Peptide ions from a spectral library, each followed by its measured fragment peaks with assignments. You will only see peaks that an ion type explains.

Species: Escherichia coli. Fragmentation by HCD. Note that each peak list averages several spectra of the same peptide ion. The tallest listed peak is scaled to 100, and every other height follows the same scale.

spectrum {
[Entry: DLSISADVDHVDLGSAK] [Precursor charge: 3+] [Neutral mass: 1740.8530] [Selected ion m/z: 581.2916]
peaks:
657.321 : 100 = y13++;
229.119 : 79 = b2;
129.103 : 58 = y1-H2O;
147.113 : 55 = y1;
298.141 : 51 = b3-H2O;
941.470 : 50 = y9;
274.103 : 42 = internal SAD;
475.289 : 41 = y5;
826.445 : 38 = y8;
590.316 : 35 = y6;
757.380 : 35 = y15++;
130.087 : 33 = y1-NH3;
689.388 : 30 = y7;
1313.635 : 25 = y13;
316.151 : 25 = b3;
613.806 : 25 = y12++;
578.287 : 23 = y11++;
362.204 : 21 = y4;
200.140 : 20 = y2-H2O;
218.150 : 19 = y2;
648.318 : 19 = y13-H2O++;
1155.560 : 17 = y11;
714.363 : 16 = y14++ isotope;
713.863 : 16 = y14++;
520.773 : 15 = y10++;
413.725 : 14 = y8++
}
Match confidence: near certain, 99%

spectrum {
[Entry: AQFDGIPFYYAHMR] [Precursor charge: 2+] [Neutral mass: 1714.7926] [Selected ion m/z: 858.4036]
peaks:
1084.511 : 100 = y8;
200.104 : 19 = b2;
268.168 : 10 = internal GIP;
120.082 : 10 = F immonium;
175.121 : 9 = y1;
136.077 : 9 = Y immonium;
1254.610 : 8 = y10;
1516.714 : 8 = y12;
320.126 : 7 = internal FDG;
183.077 : 7 = b2-NH3;
840.387 : 7 = y6;
1369.636 : 7 = y11;
1067.486 : 6 = y8-NH3;
519.226 : 5 = b5
}
Match confidence: near certain, 99%